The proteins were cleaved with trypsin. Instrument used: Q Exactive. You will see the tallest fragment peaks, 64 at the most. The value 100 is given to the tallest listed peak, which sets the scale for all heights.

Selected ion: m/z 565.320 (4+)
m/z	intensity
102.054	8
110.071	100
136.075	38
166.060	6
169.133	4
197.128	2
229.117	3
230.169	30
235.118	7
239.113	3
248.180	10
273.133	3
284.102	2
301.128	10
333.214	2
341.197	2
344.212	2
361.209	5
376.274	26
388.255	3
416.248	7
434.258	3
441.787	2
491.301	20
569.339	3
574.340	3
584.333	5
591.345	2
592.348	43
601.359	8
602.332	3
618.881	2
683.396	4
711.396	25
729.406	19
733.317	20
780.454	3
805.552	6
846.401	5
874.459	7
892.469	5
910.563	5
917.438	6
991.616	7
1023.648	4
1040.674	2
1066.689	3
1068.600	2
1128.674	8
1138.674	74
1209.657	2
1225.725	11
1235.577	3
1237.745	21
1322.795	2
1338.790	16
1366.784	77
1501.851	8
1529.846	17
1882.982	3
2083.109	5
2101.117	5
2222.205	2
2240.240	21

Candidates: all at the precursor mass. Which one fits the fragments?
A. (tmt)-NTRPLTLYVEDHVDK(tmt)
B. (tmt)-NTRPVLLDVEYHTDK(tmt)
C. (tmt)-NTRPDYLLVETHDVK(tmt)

Choice B, (tmt)-NTRPVLLDVEYHTDK(tmt).

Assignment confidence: very strong, 99%
Fragment ions:
ion	m/z
y1	376.27
y2	491.30
y3	592.35
y4	729.41
y5	892.47
b1	344.21
b3	601.36
b6	910.56
b7	1023.65
b8	1138.67
b9	1237.75
b10	1366.78
b11	1529.85
b14	1882.98
y3-18	574.34
y4-18	711.40
y5-18	874.46
b3-17	584.33
b4-17^2	341.20
b5-17	780.45
a10	1338.79
a11	1501.85
internal-PV-28	169.13
internal-PV	197.13
internal-LD	229.12
internal-HT	239.11
internal-YH-28	273.13
internal-YH	301.13
immonium E	102.05
immonium H	110.07
immonium Y	136.08
whole tag	230.17